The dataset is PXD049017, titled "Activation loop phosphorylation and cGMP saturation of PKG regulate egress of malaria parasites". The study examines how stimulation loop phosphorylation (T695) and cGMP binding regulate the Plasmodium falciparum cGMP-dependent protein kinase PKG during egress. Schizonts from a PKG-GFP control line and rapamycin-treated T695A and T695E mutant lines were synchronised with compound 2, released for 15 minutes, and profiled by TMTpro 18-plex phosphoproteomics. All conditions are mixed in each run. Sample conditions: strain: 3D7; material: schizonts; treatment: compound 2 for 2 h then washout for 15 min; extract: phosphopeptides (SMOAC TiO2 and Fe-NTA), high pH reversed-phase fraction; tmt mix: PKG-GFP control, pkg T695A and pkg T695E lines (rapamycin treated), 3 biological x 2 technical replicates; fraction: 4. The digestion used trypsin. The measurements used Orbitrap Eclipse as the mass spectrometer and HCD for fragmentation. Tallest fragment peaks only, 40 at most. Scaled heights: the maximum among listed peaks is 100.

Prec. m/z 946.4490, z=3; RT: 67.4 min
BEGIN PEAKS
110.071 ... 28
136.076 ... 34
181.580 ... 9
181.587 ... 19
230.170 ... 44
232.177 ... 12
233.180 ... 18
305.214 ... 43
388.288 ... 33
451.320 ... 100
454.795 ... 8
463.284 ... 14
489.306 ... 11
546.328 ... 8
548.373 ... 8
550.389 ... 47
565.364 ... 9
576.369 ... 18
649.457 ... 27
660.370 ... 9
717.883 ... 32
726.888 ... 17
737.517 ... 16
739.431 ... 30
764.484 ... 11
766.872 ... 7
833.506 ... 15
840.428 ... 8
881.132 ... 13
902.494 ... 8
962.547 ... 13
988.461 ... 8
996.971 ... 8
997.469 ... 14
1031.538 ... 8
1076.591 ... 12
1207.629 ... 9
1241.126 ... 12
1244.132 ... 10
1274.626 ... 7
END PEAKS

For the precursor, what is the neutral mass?
In daltons, 2836.325, from (m/z − 1.00728) × 3.

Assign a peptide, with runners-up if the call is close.
[TMTpro]-K[TMTpro]GNS[Phospho]NNNDMNES[Phospho]DVVK[TMTpro] 99%

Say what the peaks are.
- 305.214: tag ion
- 451.320: y1
- 454.795: b3 2+
- 489.306: b4-H3PO4 2+
- 546.328: b5-H3PO4 2+
- 550.389: y2
- 649.457: y3
- 660.370: b7-H3PO4 2+
- 717.883: b8-H3PO4 2+
- 737.517: b1
- 764.484: y4
- 766.872: b8 2+
- 833.506: y5-H3PO4
- 840.428: b10-H3PO4 2+
- 962.547: y6-H3PO4
- 1076.591: y7-H3PO4
- 1207.629: y8-H3PO4

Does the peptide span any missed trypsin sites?
Count: 1. Location: after K1.